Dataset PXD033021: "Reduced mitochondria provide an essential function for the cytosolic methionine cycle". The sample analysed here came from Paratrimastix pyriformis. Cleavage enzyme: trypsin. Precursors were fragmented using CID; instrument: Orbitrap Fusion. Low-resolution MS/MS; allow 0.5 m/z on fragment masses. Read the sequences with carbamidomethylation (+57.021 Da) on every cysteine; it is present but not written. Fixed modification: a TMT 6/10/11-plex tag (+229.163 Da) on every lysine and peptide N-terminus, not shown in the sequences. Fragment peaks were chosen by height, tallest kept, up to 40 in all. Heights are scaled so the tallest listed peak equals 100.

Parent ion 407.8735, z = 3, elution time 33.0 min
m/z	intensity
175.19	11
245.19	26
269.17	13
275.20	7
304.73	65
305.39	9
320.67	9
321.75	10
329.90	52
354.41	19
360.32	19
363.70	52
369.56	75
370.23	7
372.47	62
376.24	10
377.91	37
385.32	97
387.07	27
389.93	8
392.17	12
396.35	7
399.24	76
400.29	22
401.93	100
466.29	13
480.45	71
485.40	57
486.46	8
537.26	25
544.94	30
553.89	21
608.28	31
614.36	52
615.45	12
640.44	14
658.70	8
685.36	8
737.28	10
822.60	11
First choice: AALEAHHED, 99%
Elemental formula: C49[13C]4H81N14[15N]O18; Calculated mass: 1220.5989 Da; Precursor mass error: -0.2 ppm; Matched intensity: 56%; Observed mass: 1220.599 Da; Residues whose order the peaks leave open: A1-L3
Matched peaks:
175.19	11	?
245.19	26	y2-H2O
269.17	13	y4++
275.20	7	?
304.73	65	y5++
305.39	9	?
320.67	9	b7+++
321.75	10	?
329.90	52	?
354.41	19	?
360.32	19	y6-H2O++
363.70	52	b8+++
369.56	75	y6++
370.23	7	?
372.47	62	?
376.24	10	?
377.91	37	?
385.32	97	?
387.07	27	?
389.93	8	?
392.17	12	?
396.35	7	?
399.24	76	?
400.29	22	?
401.93	100	precursor-H2O+++
466.29	13	?
480.45	71	b7++
485.40	57	b3
486.46	8	b3 iso1
537.26	25	y4
544.94	30	b8++
553.89	21	?
608.28	31	y5
614.36	52	b4
615.45	12	b4 iso1
640.44	14	?
658.70	8	?
685.36	8	b5
737.28	10	y6
822.60	11	b6